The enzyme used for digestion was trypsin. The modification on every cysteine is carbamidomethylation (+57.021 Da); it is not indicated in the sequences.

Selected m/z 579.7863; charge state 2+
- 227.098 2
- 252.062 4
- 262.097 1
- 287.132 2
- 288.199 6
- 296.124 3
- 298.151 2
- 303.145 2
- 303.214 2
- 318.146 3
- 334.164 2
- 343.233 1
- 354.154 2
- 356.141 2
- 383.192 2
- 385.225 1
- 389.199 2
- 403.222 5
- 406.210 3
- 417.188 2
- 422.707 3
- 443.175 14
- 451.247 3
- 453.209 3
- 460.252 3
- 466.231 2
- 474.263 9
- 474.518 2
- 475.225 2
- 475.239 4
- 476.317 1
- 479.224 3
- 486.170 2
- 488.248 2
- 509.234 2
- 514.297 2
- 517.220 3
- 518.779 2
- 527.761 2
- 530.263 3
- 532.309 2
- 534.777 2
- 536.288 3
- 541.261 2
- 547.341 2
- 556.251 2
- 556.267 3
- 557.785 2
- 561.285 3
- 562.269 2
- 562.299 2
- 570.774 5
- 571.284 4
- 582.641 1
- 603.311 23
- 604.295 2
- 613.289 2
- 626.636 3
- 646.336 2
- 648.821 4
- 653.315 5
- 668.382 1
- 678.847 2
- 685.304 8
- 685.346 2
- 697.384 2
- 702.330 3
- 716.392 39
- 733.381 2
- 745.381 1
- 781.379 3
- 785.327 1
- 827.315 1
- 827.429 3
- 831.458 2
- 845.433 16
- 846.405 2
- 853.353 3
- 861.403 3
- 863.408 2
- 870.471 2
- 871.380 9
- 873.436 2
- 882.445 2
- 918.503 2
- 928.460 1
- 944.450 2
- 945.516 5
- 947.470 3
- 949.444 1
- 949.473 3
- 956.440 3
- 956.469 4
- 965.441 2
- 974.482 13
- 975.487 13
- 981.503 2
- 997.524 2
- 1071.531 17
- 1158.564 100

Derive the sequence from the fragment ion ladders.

A precursor at m/z 579.7863 with charge 2+ means a neutral mass of 1157.558 Da.

Take water plus a proton (19.018) as the start and read the y series from the C-terminus:
y2 288.199: +269.181 = possibly L/I + R
y3 403.222: +115.023 = D
y4 474.263: +71.041 = A
y5 603.311: +129.048 = E
y6 716.392: +113.081 = L/I
y7 845.433: +129.041 = E
y8 974.482: +129.049 = E
y9 1071.531: +97.049 = P
What is left from the last y ion to MH+: 87.03 = S

Series: b; read from: N-terminus; start: a proton (1.007):
b? 443.175: +442.168 = residues left unassigned
b? 556.267: +113.092 = L/I
b? 685.304: +129.037 = E
b? 871.380: +186.076 = possibly W, or A + D, or E + G
The whole peptide (MH+ - H2O) lies 269.17 above the last b ion, matching possibly L/I + R

So far the sequence reads SPEELEAD<269.181>, with masses in place of the unread parts. Mass does not tell L from I, so L stands for either.

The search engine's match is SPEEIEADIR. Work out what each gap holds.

Gap 269.181 -> IR (269.185)
Its calculated mass is 1157.556 Da, and the precursor gives 1157.558.

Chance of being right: 0.99
Ions assigned: 1158.564 is precursor, 716.392 is y_6, 603.311 is y_5, 1071.531 is y_9, 845.433 is y_7, 443.175 is b_4, 975.487 is y_8 13C, 974.482 is y_8, 474.263 is y_4, 871.380 is b_8, 685.304 is b_6, 288.199 is y_2, 403.222 is y_3, 570.774 is precursor-H2O²⁺, 956.469 is y_8-H2O, 556.267 is b_5, 296.124 is b_3-H2O, 479.224 is y_8-NH3²⁺, 853.353 is b_8-H2O, 827.429 is y_7-H2O, 527.761 is y_9-NH3²⁺, 385.225 is y_3-H2O